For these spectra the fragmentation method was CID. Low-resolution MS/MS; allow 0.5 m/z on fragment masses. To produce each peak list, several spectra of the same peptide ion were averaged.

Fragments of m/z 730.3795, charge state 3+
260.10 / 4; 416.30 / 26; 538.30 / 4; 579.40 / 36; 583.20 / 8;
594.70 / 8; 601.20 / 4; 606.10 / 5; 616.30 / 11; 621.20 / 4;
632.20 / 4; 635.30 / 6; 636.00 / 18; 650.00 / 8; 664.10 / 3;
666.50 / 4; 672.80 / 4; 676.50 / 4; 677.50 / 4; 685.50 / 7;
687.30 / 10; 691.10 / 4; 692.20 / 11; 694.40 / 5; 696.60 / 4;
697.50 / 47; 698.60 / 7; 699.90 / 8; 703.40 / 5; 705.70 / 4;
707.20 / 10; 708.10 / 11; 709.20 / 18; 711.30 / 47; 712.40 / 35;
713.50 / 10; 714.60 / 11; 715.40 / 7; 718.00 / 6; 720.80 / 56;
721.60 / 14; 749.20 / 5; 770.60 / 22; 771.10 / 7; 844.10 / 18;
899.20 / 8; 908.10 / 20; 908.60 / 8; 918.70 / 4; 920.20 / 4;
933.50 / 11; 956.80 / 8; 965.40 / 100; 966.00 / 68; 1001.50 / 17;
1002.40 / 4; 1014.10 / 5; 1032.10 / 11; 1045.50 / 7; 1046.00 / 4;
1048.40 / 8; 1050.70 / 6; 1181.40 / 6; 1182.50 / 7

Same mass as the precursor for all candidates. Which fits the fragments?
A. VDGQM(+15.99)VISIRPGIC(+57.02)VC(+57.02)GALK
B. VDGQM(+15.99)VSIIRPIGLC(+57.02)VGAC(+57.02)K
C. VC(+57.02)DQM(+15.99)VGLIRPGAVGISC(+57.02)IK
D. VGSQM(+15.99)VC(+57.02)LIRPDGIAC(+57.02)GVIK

Choice C, VC(+57.02)DQM(+15.99)VGLIRPGAVGISC(+57.02)IK. How many b and y ions match? 9 for A, 5 for B, 17 for C and 7 for D.

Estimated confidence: 0.99
Labelled peaks:
b18 2+ or y18 2+: 965.40
y14 2+: 720.80
y19 3+: 697.50
y11 2+: 579.40
y15 2+: 770.60
y17 2+: 908.10
y12 2+: 636.00
y16 2+: 844.10
y10: 1001.50
b13 2+: 707.20
b10 2+: 594.70
y19 2+: 1045.50
b6: 749.20
y6: 677.50
b5-H2O: 632.20
y10 isotope: 1002.40